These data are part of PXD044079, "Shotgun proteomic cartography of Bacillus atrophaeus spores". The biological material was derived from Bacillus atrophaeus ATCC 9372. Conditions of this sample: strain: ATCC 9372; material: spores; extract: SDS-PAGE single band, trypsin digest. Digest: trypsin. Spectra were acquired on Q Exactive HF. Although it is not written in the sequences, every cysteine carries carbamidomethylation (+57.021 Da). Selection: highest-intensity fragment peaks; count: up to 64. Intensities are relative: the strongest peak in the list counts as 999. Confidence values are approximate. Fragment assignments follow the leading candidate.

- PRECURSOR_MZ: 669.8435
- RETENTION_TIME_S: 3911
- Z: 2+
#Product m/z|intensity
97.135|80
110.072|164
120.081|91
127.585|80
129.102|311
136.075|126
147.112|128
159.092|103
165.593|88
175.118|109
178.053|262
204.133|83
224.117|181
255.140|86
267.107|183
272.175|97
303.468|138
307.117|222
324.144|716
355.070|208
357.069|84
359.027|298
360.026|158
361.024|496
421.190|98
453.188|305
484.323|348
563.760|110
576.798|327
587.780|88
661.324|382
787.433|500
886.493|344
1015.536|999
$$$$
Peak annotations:
175.118 → y1
272.175 → y2
484.323 → y4
787.433 → y7
886.493 → y8
1015.536 → y9
576.798 → y10^2+
324.144 → b2
453.188 → b3
255.140 → y2-NH3
661.324 → parent-NH3^2+
267.107 → int HE
110.072 → Imm-H
159.092 → Imm-W
Assignment: WHEVSTDVLPR, confident, 99%
PTMs: none | Theoretical neutral mass: 1337.6728 Da | Error: -0.3 ppm | Cleavages seen: 7 of 10 | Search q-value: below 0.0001 | Neutral mass: 1337.672 Da